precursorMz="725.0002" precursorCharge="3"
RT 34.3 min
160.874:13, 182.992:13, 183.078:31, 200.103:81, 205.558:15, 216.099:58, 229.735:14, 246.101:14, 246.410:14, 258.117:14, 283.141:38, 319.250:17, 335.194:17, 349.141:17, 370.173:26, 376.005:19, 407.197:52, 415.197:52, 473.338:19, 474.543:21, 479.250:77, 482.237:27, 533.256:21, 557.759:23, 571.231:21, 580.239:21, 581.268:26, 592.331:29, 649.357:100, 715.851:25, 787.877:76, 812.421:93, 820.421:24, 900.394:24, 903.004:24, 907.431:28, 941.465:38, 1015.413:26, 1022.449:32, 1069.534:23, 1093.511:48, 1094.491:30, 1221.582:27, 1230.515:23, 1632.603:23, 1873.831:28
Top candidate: AQNTPSPGQAQADSSSLEQEK [probable, 90%]
Explained intensity: 36% | Cleavages seen: 9 of 20 | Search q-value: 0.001 | Taxon: Mus musculus | Observed mass: 2171.979 Da
Ion assignments:
b2	200.103
y15^2	787.877
b4	415.197
y10	1093.511
int. PGQ	283.141
y9	1022.449
b2-NH3	183.078
y8	907.431
y11	1221.582
int. PGQAQ	482.237
b6-H2O	581.268
int. SPGQ	370.173
y7	820.421
y4	533.256

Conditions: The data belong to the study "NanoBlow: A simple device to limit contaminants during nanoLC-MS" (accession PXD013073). The biological source of the sample is Mus musculus. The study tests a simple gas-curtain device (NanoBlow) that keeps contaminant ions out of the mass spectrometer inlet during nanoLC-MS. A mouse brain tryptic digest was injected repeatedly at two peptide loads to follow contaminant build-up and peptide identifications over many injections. Whole mouse brain lysed in SDC, reduced/alkylated, trypsin digested, HLB-SPE cleanup; Easy-nLC 1000 with 7 cm C18-AQ column, 12 or 120 min gradients, Q Exactive positive mode, top-15 DDA HCD. Conditions of this sample: material: brain tryptic digest; dose: 100 ng peptide injected. The digestion used trypsin. Instrument: Q Exactive (fragmentation by HCD).